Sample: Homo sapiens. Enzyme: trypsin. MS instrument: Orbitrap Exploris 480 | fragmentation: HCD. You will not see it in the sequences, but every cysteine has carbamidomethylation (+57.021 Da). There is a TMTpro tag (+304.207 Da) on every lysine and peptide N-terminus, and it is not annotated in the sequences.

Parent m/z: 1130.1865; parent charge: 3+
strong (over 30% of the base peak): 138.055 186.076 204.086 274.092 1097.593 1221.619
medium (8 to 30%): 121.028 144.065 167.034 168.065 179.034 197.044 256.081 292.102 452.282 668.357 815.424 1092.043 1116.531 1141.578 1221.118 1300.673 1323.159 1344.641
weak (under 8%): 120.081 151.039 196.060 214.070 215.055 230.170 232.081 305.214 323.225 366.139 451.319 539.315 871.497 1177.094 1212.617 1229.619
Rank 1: FSEFWDLDPEVRPTSAVAA, carrying O-linked sugar of composition HexNAc1Hex1NeuAc2 (+947.323 Da) at an undetermined site (0.90)
Assignments:
- y9, 871.497
- y11, 1097.593
- y12, 1212.617
- b1, 452.282
- b2, 539.315
- b3, 668.357
- b4, 815.424
- b6, 1116.531
- b7, 1229.619
- b8, 1344.641
- oxonium HexNAc fragment, 138.055
- oxonium HexNAc fragment, 144.065
- oxonium HexNAc-2H2O, 168.065
- oxonium HexNAc-H2O, 186.076
- oxonium HexNAc, 204.086
- oxonium NeuAc-H2O, 274.092
- oxonium NeuAc, 292.102
- oxonium HexHexNAc, 366.139
- Y0++, 1221.118
- imm. F, 120.081
- tag ion, 305.214